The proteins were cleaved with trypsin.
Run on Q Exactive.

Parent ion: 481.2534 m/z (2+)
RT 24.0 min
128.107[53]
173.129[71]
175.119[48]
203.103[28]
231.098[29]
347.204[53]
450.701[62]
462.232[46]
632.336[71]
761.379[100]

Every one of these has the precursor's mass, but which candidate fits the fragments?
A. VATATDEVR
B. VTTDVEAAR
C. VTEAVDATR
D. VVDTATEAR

The peptide is VTEAVDATR (C). Totals of matched b and y ions: 1 for A, 2 for B, 5 for C and 1 for D.

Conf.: confident, 99%
Fragment annotation:
- a2, 173.129
- y1, 175.119
- int TE-CO, 203.103
- int TE, 231.098
- y3, 347.204
- y4, 462.232
- y6, 632.336
- y7, 761.379